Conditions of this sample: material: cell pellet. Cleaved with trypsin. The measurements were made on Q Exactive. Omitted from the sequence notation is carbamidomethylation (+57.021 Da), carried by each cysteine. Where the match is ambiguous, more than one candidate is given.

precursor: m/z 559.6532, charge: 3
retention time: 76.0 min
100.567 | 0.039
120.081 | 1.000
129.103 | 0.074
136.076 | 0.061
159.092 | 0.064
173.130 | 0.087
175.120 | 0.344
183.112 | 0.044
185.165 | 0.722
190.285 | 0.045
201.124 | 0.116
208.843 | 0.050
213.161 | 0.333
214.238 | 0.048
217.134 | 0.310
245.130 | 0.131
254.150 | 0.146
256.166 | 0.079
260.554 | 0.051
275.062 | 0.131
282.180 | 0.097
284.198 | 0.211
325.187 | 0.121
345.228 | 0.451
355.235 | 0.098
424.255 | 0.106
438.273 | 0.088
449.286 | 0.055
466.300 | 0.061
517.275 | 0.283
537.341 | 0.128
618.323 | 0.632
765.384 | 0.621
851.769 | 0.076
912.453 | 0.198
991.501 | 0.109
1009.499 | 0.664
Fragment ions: 175.120 is y1 | 345.228 is y3 | 517.275 is y5 | 618.323 is y6 | 765.384 is y7 | 912.453 is y8 | 1009.499 is y9 | 213.161 is b2 | 284.198 is b3 | 355.235 is b4 | 991.501 is y9-18 | 537.341 is b6-18 | 185.165 is a2 | 173.130 is int. IS-28 | 183.112 is int. IS-18 | 201.124 is int. IS | 217.134 is int. PF-28 | 245.130 is int. PF | 256.166 is int. IAA | 120.081 is immonium F
Best candidate: VIAAISLPFFTGDAVR
Confidence in the match: high, 99%
Mods: none
Elemental formula: C79H125N19O21
Calculated monoisotopic mass: 1675.9297 Da
Precursor mass error: +4.8 ppm
Protein match: ribose-phosphate diphosphokinase (prs, A0A0B7GTB7)
Protein positions: 327-342
Stretches of unproven order: V1-I2, I5-L7, G12-D13, A14-V15